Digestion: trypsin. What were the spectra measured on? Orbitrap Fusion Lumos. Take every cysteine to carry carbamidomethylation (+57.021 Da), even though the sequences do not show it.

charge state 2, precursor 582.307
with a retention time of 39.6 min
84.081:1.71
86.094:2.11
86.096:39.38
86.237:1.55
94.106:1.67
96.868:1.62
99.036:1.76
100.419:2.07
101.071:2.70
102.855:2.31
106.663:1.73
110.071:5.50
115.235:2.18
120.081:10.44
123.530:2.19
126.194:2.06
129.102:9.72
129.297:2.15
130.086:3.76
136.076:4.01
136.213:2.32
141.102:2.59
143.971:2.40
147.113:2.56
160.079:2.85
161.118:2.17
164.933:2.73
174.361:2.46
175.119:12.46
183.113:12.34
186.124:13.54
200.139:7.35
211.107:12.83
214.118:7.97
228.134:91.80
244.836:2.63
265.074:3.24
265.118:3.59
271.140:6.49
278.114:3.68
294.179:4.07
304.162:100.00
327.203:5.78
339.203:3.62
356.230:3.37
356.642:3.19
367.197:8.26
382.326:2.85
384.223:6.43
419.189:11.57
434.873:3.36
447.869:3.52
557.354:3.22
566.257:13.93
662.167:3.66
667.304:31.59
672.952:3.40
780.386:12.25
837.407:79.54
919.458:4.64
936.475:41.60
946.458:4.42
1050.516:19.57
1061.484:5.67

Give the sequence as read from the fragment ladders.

Converting the precursor at m/z 582.307 (2+) to neutral mass gives 1162.599 Da.

From a start of water plus a proton (19.018), the y ions read from the C-terminal end:
y1 175.119: +156.101 = R
y2 304.162: +129.043 = E
y3 419.189: +115.027 = maybe D
y4 566.257: +147.068 = F
y5 667.304: +101.047 = T
y6 780.386: +113.082 = L/I
y7 837.407: +57.021 = G
y8 936.475: +99.068 = V
y9 1050.516: +114.041 = N
MH+ minus the last y ion: 113.09 = L/I

b ions in order from the N-terminus, measured from a proton (1.007):
b2 228.134: +227.127 = tentatively A + R, or L/I + N, or Q + V, order unknown
b3 327.203: +99.069 = V
b4 384.223: +57.020 = G

That gives LNVGLTF[115.027]ER; these steps do not settle the rest. Mass does not tell L from I, so L stands for either.

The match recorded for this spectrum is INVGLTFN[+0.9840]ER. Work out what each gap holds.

The gap of 115.027 is N[+0.9840], calculated 115.027.
Peptide mass: 1162.598 Da (calculated).

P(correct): 99%
Ion assignments:
175.119  y1 +R
304.162  y2 +E
419.189  y3 +N[+0.9840]
566.257  y4 +F
667.304  y5 +T
780.386  y6 +L
837.407  y7 +G
936.475  y8 +V
1050.516  y9 +N
228.134  b2 +IN
327.203  b3 +V
384.223  b4 +G
919.458  y8-NH3
211.107  b2-NH3
367.197  b4-NH3
200.139  a2
356.230  a4
186.124  internal NV-CO
214.118  internal NV
271.140  internal NVG
86.096  L/I immonium
120.081  F immonium